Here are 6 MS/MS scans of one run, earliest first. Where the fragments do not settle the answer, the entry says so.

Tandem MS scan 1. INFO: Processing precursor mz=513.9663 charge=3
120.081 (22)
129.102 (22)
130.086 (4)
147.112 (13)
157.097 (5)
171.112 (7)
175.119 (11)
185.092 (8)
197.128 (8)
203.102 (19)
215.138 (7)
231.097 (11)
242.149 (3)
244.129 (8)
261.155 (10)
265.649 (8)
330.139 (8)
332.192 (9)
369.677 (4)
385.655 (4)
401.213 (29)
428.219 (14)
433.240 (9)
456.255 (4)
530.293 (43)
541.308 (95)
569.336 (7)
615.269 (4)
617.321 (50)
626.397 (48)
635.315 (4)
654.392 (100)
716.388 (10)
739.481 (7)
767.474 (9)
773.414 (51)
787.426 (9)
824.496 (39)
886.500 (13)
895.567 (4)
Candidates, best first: {"REAALILGVSPTANK": 0.99}
Modifications: none; Intensity explained: 79%; Protein match: Mitochondrial import inner membrane translocase subunit TIM14 (DNAJC19, Q96DA6); Neutral mass: 1538.877 Da; Order not fixed by the main ion series: R1-A4
Labelled peaks:
b(6) 654.392
b(5) 541.308
y(8) 773.414
y(6) 617.321
a(6) 626.397
y(5) 530.293
b(8) 824.496
y(1)-H2O 129.102
b(4) 428.219
y(1) 147.112
y(9) 886.500
y(7) 716.388
y(2) 261.155
y(3) 332.192
y(4) 433.240
b(7) 767.474
y(5)^2 265.649
internal SP 185.092
y(2)-NH3 244.129
a(7) 739.481
internal LG 171.112
internal GV 157.097
y(1)-NH3 130.086

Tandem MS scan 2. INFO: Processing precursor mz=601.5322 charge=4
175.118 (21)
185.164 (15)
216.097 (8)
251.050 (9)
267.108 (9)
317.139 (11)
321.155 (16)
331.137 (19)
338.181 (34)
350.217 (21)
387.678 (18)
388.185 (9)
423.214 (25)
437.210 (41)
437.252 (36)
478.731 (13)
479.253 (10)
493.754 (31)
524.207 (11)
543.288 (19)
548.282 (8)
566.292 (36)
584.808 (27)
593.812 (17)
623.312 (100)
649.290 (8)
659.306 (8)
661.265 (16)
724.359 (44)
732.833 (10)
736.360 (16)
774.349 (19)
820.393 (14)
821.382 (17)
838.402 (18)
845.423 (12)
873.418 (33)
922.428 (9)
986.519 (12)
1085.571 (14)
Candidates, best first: {"VLHEAEGHIVTC[+45.9877]ETNTGEVYR": 0.99}
Modifications: methylthio (MMTS) blocking on C12; Intensity explained: 81%; Protein match: Small nuclear ribonucleoprotein Sm D3 (SNRPD3, P62318); Neutral mass: 2402.100 Da; Order not fixed by the main ion series: V1-H3, E4-G7, C12-E13
Labelled peaks:
y(5) 623.312
y(6) 724.359
b(8)^2 437.210
y(3) 437.252
y(4) 566.292
y(2) 338.181
b(8) 873.418
b(9)^2 493.754
b(11)-H2O^2 584.808
b(3) 350.217
y(1) 175.118
b(10)^2 543.288
b(14)-H2O^2 774.349
y(7) 838.402
b(11)^2 593.812
y(7)-NH3 821.382
b(7) 736.360
y(2)-NH3 321.155
a(2) 185.164
b(10) 1085.571
y(7)-H2O 820.393
a(8) 845.423
b(13)^2 732.833
internal HE 267.108
internal TC[+45.9877] 251.050
y(8)-NH3 922.428
b(12)-H2O^2 659.306
y(4)-H2O 548.282
internal TN 216.097

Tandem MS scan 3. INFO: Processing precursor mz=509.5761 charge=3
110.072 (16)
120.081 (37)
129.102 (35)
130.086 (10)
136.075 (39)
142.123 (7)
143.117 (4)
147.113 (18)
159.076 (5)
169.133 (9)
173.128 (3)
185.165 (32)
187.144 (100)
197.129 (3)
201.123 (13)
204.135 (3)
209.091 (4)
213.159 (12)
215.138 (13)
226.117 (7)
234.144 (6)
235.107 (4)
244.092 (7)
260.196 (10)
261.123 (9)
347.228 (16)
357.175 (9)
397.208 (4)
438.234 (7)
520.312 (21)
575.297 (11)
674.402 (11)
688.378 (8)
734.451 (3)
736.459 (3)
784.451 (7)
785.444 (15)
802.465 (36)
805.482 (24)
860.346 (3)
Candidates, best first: {"DKADFC[+45.9877]IIHYAGK": 0.90}
Modifications: methylthio (MMTS) blocking on C6; Intensity explained: 33%; Neutral mass: 1525.706 Da; Order not fixed by the main ion series: D1-I7, Y10-A11
Labelled peaks:
imm Y 136.075
imm F 120.081
y(1)-H2O 129.102
y(1) 147.113
imm H 110.072
y(5) 575.297
y(1)-NH3 130.086
y(6) 688.378
y(4) 438.234
b(2)-H2O 226.117
y(2) 204.135

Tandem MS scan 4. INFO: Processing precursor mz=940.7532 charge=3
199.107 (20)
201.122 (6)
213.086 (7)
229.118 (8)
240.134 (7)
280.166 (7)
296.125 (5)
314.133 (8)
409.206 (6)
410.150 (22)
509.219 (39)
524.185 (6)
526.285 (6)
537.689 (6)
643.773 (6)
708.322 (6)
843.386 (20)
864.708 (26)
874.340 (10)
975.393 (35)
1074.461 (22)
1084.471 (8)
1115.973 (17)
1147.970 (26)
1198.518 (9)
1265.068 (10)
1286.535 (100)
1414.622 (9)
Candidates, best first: {"IDPTVTM[+15.9949]M[+15.9949]QVEEKPDVTYSDVGGC[+45.9877]K": 0.90}
Modifications: oxidation on M7, oxidation on M8 and methylthio (MMTS) blocking on C24; Intensity explained: 80%; Protein match: 26S proteasome regulatory subunit 7 (PSMC2, P35998); Neutral mass: 2819.238 Da; Order not fixed by the main ion series: I1-D2, P3-V5, T6-E12, P14-D15, Y18-D20, G22-K25
Labelled peaks:
y(12) 1286.535
y(5) 509.219
y(9) 975.393
y(20)^2 1147.970
y(23)^3 864.708
y(10) 1074.461
y(4) 410.150
internal PT 199.107
y(8) 874.340
y(13) 1414.622
b(2) 229.118
internal DPT 314.133
internal DP 213.086
y(12)^2 643.773
a(2) 201.122
internal TM[+15.9949]M[+15.9949]Q 524.185
b(4)-H2O 409.206
b(5) 526.285
internal DPT-H2O 296.125

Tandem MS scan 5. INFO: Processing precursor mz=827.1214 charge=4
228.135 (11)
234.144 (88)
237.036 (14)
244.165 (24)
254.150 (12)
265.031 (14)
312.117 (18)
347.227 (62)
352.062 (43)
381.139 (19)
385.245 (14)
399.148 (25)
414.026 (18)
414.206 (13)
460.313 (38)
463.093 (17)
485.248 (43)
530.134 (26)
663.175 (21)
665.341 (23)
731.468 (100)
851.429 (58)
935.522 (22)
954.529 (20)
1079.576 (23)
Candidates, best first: {"EAESC[+45.9877]DC[+45.9877]LQGFQLTHSLGGGTGSGM[+15.9949]GTLLISK": 0.40, "EAESC[+45.9877]DC[+45.9877]LQGFQLTHSLGGGTGSGM[+15.9949]GTLLLSK": 0.20}
Leucine and isoleucine cannot be told apart here.
Neutral mass: 3304.456 Da
Labelled peaks (top candidate):
y(7) 731.468
y(2) 234.144
y(3) 347.227
internal SC[+45.9877]D 352.062
y(4) 460.313
b(4)-H2O 399.148
y(11) 1079.576
y(9) 935.522
b(6)-H2O 663.175
internal C[+45.9877]DC[+45.9877] 414.026
b(3)-H2O 312.117
internal C[+45.9877]D 265.031
internal SC[+45.9877] 237.036
internal GTLL 385.245
internal LGG 228.135

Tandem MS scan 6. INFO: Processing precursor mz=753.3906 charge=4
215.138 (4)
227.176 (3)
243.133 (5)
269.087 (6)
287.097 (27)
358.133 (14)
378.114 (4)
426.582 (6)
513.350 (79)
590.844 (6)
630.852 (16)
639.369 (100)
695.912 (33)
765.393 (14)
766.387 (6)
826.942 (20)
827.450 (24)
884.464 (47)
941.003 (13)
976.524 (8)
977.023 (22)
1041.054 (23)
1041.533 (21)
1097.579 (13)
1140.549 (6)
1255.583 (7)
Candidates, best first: {"DGNASGTTLLEALDC[+45.9877]ILPPTRPTDKPLR": 0.90}
Modifications: methylthio (MMTS) blocking on C15; Intensity explained: 86%; Neutral mass: 3009.533 Da; Order not fixed by the main ion series: D1-N3, S5-L9, C15-I16, P19-D24, K25-R28
Labelled peaks:
y(11)^2 639.369
y(4) 513.350
y(15)^2 884.464
y(12)^2 695.912
b(3) 287.097
y(14)^2 M+1 827.450
y(18)^2 1041.054
y(14)^2 826.942
y(11)-NH3^2 630.852
b(4) 358.133
y(19)^2 1097.579
y(16)^2 941.003
y(17)^2 976.524
y(10)^2 590.844
b(3)-H2O 269.087
y(11)^3 426.582
internal LE 243.133
internal LDC[+45.9877] 378.114
internal TL 215.138
internal LL 227.176

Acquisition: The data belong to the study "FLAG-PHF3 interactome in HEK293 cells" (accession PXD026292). The specimen is from Homo sapiens. Sample conditions: strain: HEK293T; material: cells (anti-FLAG immunoprecipitate); time: 48 h after transfection; extract: glycine eluate, trypsin digest. The sample was digested using trypsin. The measurements used Q Exactive as the mass spectrometer and HCD for fragmentation.